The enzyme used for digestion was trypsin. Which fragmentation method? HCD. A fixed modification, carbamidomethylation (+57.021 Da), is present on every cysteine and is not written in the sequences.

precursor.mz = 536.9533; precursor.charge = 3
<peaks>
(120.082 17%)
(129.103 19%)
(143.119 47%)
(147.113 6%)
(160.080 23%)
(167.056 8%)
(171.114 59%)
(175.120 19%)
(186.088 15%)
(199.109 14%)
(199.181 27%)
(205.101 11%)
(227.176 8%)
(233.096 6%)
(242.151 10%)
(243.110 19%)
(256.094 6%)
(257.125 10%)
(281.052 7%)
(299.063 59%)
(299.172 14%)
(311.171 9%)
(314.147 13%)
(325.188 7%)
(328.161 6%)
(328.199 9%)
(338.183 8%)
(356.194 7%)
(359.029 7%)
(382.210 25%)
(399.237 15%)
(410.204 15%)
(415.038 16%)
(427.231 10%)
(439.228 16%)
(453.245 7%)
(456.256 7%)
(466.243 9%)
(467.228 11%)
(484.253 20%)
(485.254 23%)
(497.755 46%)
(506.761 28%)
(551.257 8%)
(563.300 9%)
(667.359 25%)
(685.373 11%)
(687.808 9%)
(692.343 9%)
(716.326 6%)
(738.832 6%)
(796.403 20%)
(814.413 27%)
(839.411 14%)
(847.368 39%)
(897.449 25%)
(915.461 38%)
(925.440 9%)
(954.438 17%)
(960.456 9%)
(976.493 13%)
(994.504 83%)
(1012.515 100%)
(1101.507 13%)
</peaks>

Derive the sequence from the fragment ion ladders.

Taking the precursor at m/z 536.9533 with its charge of 3+, we get a neutral mass of 1607.838 Da.

y series, read from the C-terminus, starting from water plus a proton (19.018):
y1 175.120: +156.102 = R
y2 338.183: +163.063 = Y
y3 485.254: +147.071 = F
y5 685.373: +200.119 = perhaps L/I + S, or T + V (order unknown)
y6 814.413: +129.040 = E
y7 915.461: +101.048 = T
y8 1012.515: +97.054 = P
How far from the last y ion to MH+? 596.33 = an unread stretch

For the b series, read from the N-terminus and start from a proton (1.007):
b2 171.114: +170.107 = perhaps A + V, or G + L/I (order unknown)
b3 242.151: +71.037 = A
b4 299.172: +57.021 = G
b5 427.231: +128.059 = Q
b6 484.253: +57.022 = G

Joining the ladders at b 484.253 and y 1012.515: 113.08 = L/I

Putting the steps together: [170.107 Da]AGQGLPTE[200.119 Da]FYR. This is not a full sequence. Mass does not tell L from I, so L stands for either.

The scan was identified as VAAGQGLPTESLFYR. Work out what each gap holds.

Gap 170.107 -> VA (170.106)
Gap 200.119 -> SL (200.116)
Peptide mass: 1607.831 Da (calculated).

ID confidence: 0.99
Peak assignments: 120.082: immonium F, 143.119: a2, 171.114: b2, 175.120: y1, 186.088: internal GQ, 199.109: internal PT, 242.151: b3, 243.110: internal GQG, 257.125: internal AGQ, 299.172: b4, 314.147: internal AGQG, 328.161: internal AAGQ, 338.183: y2, 356.194: internal GQGL, 399.237: a5, 410.204: b5-NH3, 427.231: b5, 456.256: a6, 466.243: b6-H2O, 467.228: b6-NH3, 484.253: b6, 485.254: y3, 497.755: y8-H2O²⁺, 506.761: y8²⁺, 563.300: y9²⁺, 667.359: y5-H2O, 685.373: y5, 796.403: y6-H2O, 814.413: y6, 897.449: y7-H2O, 915.461: y7, 1012.515: y8